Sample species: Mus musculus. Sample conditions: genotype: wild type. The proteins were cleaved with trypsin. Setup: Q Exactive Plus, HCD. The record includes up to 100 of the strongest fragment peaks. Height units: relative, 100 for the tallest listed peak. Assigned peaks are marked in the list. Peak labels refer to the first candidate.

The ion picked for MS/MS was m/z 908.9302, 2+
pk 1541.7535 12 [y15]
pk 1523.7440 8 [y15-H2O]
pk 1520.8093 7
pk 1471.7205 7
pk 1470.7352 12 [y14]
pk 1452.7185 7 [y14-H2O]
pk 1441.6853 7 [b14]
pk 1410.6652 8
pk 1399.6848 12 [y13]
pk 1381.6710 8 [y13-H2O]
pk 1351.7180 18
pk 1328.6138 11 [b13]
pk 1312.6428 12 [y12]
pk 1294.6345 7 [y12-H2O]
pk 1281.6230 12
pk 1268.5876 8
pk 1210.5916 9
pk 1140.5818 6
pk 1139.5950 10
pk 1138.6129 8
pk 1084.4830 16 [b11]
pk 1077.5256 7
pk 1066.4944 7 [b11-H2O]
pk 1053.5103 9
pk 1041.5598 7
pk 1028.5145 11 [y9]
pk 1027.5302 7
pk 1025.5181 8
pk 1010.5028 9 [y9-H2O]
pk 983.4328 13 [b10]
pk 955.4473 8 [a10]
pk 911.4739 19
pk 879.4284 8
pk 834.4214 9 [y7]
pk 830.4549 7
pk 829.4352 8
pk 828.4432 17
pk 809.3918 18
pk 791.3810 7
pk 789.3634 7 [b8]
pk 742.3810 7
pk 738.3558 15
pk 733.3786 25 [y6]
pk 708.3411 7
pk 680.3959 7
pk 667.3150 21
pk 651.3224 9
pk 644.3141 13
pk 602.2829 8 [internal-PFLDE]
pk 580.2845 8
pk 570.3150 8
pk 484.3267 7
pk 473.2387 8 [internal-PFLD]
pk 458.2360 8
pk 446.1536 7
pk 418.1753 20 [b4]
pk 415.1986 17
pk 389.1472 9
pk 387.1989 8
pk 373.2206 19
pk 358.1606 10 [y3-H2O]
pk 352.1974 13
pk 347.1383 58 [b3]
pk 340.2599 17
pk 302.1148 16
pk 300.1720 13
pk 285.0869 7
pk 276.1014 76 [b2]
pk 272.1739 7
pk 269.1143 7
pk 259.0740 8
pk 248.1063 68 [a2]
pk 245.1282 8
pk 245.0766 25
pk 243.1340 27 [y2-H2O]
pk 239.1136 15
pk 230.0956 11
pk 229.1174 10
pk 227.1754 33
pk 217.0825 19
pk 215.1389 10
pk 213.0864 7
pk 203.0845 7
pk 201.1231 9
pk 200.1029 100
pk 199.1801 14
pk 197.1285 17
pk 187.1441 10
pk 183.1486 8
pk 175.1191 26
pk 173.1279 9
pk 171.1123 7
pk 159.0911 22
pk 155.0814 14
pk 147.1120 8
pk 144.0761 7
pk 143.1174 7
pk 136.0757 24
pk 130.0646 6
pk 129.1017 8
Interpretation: (cam)-SMAASGNLGHTPFLDEL
Probability: 0.55
Next best: SM(cam)AASGNLGHTPFLDEL - 0.15